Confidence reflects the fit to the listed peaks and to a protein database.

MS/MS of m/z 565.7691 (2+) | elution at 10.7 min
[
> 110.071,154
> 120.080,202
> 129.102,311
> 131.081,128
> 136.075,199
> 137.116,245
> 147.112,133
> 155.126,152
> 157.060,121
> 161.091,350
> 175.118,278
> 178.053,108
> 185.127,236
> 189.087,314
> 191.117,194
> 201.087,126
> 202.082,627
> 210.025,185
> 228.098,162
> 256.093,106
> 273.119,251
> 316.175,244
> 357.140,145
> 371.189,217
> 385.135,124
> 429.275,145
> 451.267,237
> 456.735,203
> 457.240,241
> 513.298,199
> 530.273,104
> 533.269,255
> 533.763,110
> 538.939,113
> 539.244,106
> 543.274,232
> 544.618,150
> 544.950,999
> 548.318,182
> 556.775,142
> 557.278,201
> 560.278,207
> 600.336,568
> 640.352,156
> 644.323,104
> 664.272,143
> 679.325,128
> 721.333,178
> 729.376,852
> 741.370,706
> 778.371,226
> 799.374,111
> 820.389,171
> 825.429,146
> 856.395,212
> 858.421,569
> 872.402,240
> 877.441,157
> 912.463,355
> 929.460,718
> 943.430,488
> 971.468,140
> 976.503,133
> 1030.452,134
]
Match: SNAEESSLQR[+10.0083]
Probability correct: 99%
Mods: a heavy SILAC label on R10 | Chemical formula: C37[13C]6H73N11[15N]4O20 | Error: -0.2 ppm | Matched intensity: 27% | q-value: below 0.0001 | Protein: DCN1-like protein 3 (DCUN1D3, Q8IWE4) | Residues: 81-90 | Neutral mass: 1129.524 Da | Residues the ladder does not order: S1-N2, S7-Q9
Identified fragments: 185.127 -> y1, 202.082 -> b2, 256.093 -> b3-NH3, 273.119 -> b3, 385.135 -> b4-NH3, 513.298 -> y4, 600.336 -> y5, 729.376 -> y6, 858.421 -> y7, 929.460 -> y8

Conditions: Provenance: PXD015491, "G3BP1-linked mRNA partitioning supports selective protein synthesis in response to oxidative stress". Taxonomy: Homo sapiens. The sample: strain: PC-3; material: cells; extract: streptavidin pull-down of APEX-biotinylated proteins; silac mix: light empty-vector APEX control and heavy APEX-G3BP1. Proteolysis was carried out with trypsin. Data were collected with HCD fragmentation on Orbitrap Fusion Lumos.